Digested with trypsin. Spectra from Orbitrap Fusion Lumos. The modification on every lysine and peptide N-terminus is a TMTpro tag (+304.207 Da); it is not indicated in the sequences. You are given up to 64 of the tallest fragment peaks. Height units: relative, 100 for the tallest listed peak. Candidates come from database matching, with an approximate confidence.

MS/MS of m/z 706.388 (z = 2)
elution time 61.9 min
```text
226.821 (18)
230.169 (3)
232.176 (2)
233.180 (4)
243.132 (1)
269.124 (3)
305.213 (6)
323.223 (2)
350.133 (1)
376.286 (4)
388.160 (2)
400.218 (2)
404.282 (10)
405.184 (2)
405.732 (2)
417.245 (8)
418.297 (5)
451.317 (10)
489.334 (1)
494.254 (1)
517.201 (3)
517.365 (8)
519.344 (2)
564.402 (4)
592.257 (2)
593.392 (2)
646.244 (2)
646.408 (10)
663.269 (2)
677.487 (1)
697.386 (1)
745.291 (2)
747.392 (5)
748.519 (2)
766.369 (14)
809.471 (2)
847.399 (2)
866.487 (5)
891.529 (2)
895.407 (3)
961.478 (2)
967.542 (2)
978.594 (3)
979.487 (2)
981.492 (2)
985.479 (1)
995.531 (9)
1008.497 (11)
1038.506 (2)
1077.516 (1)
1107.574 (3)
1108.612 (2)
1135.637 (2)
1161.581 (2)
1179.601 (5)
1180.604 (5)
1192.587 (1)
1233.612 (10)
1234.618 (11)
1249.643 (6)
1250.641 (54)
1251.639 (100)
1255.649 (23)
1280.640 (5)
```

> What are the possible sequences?
VIEYGELER (confident, 99%)

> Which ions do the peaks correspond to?
766.369 y6, 1008.497 y8, 404.282 b1, 646.408 b3, 995.531 b6, 517.365 b2, 417.245 y3, 305.213 cleaved tag, 866.487 b5, 376.286 a1, 895.407 y7, 1108.612 b7, 809.471 b4, 400.218 y3-NH3, 967.542 a6, 697.386 parent-H2O++, 350.133 internal EYG

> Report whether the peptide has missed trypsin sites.
There are none.

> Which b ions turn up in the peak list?
b1, b2, b3, b4, b5, b6 and b7.